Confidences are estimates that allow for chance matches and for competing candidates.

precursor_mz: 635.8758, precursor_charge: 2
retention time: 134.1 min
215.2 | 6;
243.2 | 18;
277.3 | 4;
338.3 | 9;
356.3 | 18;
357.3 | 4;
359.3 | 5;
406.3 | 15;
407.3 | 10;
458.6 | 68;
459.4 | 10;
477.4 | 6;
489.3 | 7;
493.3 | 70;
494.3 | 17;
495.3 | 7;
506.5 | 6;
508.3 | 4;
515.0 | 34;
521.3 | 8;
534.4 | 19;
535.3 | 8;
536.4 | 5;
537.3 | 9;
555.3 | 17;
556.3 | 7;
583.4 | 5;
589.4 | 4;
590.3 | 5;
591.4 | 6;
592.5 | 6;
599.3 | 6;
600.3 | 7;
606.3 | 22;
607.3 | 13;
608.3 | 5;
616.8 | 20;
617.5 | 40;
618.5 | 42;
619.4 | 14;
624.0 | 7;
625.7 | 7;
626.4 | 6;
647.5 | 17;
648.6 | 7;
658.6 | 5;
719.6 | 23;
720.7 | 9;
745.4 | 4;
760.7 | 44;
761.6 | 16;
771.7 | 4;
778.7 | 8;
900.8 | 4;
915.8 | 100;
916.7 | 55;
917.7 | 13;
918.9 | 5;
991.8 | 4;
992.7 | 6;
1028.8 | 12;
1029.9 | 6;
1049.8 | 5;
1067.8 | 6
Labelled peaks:
- 406.3: y3 +AM(+57.02)K
- 493.3: y4 +S
- 606.3: y5 +I
- 719.6: y6 +L
- 915.8: y8 +PV
- 458.6: y8++
- 1028.8: y9 +L
- 515.0: y9++
- 243.2: b2 +EL
- 356.3: b3 +L
- 778.7: b7
- 589.4: y5-NH3
- 338.3: b3-H2O
- 534.4: b5-H2O
- 647.5: b6-H2O
- 760.7: b7-H2O
- 215.2: a2
- 357.3: b3 iso1
- 494.3: y4 iso1
- 535.3: b5-H2O iso1
- 648.6: b6-H2O iso1
- 720.7: y6 iso1
- 761.6: b7-H2O iso1
- 916.7: y8 iso1
- 1029.9: y9 iso1
Best hit: ELLPVLISAM(+57.02)K - moderate, 75% / none of these - very weak, 25%

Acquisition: The sample under study is from Homo sapiens. Experimental condition: material: carotid atherosclerotic plaque tissue; clinical group: carotid atherosclerosis; method: SDS-PAGE in-gel tryptic digest, label-free LC-MS/MS; fraction: gel band 4. The peptides result from digestion with trypsin. MS2 fragmentation method: CID. Fragment m/z values are accurate only to about 0.5.